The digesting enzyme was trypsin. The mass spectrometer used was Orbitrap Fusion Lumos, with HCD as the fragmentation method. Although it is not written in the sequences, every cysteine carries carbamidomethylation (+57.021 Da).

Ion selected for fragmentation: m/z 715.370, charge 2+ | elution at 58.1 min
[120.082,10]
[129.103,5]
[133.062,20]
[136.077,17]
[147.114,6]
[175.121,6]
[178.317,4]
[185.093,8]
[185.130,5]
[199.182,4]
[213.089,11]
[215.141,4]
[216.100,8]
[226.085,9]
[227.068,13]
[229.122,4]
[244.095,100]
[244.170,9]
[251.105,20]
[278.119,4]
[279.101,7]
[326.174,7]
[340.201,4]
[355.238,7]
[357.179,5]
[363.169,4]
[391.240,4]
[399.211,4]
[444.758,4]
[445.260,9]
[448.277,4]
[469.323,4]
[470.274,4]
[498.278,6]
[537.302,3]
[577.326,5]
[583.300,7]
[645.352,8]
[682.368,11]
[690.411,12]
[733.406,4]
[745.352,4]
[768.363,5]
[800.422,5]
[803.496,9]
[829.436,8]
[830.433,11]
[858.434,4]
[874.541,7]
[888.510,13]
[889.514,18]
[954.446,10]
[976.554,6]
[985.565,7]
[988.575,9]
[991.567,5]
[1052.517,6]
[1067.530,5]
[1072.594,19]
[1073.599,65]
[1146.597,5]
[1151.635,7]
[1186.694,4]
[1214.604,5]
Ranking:
1. DYYNAIIESTLK, 99%
Modified residues: none
Theoretical neutral mass: 1428.7137 Da
Share of listed intensity explained: 17%
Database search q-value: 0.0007
Peaks accounted for:
147.114  y1
448.277  y4
577.326  y5
690.411  y6
803.496  y7
874.541  y8
988.575  y9
1151.635  y10
279.101  b2
129.103  y1-H2O
251.105  a2
136.077  immonium Y